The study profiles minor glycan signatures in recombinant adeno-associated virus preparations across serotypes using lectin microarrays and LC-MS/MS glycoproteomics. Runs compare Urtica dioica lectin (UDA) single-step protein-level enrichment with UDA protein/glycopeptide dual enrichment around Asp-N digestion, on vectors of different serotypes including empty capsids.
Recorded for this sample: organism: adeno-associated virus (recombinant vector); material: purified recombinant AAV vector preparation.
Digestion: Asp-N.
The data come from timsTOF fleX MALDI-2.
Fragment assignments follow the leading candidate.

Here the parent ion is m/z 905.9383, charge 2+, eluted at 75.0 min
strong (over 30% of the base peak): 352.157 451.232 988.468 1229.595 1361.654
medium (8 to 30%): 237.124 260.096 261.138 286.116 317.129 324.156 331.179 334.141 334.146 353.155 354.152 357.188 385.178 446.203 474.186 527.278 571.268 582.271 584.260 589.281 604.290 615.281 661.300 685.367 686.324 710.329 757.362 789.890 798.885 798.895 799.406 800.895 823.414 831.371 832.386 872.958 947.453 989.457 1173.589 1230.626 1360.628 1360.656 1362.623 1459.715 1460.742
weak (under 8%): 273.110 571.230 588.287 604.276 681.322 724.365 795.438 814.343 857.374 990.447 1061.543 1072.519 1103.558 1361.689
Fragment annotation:
- b3, 352.16
- y8, 988.47
- y12 13C, 1361.65
- y11, 1229.60
- b4, 451.23
- y12, 1360.66
- b7, 710.33
- b8, 823.41
- y14^2, 798.90
- b5, 582.27
- internal PGMVW, 571.27
- y5-NH3, 686.32
- y14-H2O^2, 789.89
- y4, 604.29
- y13, 1459.72
- b3-H2O, 334.15
Hits:
  DVHVMGALPGMVWQDR, fairly confident
Monoisotopic mass: 1809.8654 Da | Mass error: -1.9 ppm | Share of listed intensity explained: 48% | Bond coverage: 7 of 15